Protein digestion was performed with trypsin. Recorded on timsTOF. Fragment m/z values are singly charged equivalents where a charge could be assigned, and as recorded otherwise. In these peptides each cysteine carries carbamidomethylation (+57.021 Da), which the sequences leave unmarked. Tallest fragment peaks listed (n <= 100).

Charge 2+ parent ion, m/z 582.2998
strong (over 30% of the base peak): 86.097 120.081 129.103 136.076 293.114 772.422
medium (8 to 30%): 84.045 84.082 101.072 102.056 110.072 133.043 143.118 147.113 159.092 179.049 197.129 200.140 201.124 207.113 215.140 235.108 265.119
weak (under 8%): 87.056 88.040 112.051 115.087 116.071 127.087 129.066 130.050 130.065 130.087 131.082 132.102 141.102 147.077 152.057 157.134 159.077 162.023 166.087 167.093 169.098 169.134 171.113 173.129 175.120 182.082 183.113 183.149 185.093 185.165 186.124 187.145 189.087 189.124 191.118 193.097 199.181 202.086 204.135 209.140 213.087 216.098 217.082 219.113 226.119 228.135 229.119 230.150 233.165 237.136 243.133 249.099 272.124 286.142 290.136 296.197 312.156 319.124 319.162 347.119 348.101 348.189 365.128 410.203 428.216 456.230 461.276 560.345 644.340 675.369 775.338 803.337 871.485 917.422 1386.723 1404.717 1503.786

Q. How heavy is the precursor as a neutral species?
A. The value is 1162.585 Da, the product of (m/z − 1.00728) and 2.

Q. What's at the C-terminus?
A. Lysine, K.

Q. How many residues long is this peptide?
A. The peptide is 10 residues long.

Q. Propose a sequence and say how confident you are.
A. YEVPDVINSK (firm)

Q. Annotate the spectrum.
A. immonium E-H2O = 84.045 | immonium K-NH3 = 84.082 | immonium L/I = 86.097 | immonium N = 87.056 | immonium D = 88.040 | immonium E = 102.056 | y1-H2O = 129.103 | y1-NH3 = 130.087 | immonium Y = 136.076 | y1 = 147.113 | a2 = 265.119 | b2 = 293.114 | int. VPD = 312.156 | y3 = 348.189 | y4 = 461.276 | y5 = 560.345 | y6 = 675.369 | y7 = 772.422 | y8 = 871.485